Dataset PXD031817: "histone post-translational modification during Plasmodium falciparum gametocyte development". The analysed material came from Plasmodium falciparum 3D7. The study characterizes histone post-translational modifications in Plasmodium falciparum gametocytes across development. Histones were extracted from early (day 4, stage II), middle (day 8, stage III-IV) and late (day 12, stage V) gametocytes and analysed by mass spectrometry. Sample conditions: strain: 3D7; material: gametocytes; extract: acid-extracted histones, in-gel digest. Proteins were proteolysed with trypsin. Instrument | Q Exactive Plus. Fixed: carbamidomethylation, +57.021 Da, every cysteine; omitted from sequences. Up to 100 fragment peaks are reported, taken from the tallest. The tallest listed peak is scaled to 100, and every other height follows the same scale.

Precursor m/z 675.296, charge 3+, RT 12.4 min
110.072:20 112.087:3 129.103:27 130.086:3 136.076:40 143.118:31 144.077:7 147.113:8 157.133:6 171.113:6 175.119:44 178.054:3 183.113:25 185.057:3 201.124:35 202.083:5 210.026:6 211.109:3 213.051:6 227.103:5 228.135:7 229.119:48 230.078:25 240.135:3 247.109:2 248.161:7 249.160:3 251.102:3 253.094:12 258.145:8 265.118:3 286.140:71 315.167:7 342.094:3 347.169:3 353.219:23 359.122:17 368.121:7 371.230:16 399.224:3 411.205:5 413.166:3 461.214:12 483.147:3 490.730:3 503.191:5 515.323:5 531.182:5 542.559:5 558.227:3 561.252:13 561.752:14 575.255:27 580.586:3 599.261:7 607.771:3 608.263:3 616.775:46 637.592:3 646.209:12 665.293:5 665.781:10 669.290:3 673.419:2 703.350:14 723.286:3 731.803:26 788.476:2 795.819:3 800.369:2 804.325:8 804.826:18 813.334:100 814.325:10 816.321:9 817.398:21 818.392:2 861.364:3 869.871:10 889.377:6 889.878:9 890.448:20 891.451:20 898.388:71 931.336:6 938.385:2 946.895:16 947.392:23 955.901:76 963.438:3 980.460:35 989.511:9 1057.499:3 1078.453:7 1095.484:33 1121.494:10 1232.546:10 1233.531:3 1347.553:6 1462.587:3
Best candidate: IDGIYDDHDYNKNNGDR (confidence 99%)
Elemental formula: C84H122N26O33
Bonds covered: 14 of 16
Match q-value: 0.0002
Organism: Plasmodium falciparum
Precursor neutral mass: 2022.866 Da
Peak labels:
y1 +R: 175.12
y3 +GD: 347.17
y4 +N: 461.21
y5 +N: 575.26
y6 +K: 703.35
y7 +N: 817.40
y8 +Y: 980.46
y8^2+: 490.73
y9 +D: 1095.48
y10 +H: 1232.55
y10^2+: 616.78
y12 +DD: 1462.59
y12^2+: 731.80
y13^2+ +Y: 813.33
y14^2+ +I: 869.87
y15^2+ +G: 898.39
y15^3+: 599.26
y16^2+ +D: 955.90
b2 +ID: 229.12
b3 +G: 286.14
b4 +I: 399.22
y5-NH3: 558.23
y7-NH3: 800.37
y8-NH3: 963.44
y9-NH3: 1078.45
y10-H2O^2+: 607.77
y10-NH3^2+: 608.26
y11-NH3^2+: 665.78
y12-NH3^2+: 723.29
y13-H2O^2+: 804.33
y13-NH3^2+: 804.83
y14-NH3^2+: 861.36
y15-H2O^2+: 889.38
y15-NH3^2+: 889.88
y16-H2O^2+: 946.90
y16-NH3^2+: 947.39
b2-H2O: 211.11
a2: 201.12
a3: 258.15
a4: 371.23
prec-H2O^3+: 669.29
int(GI-CO): 143.12
int(GI): 171.11
int(DH): 253.09
int(DDH): 368.12
int(DDHD): 483.15
int(YDDH): 531.18
imm. H: 110.07
imm. R-NH3: 112.09
imm. Y: 136.08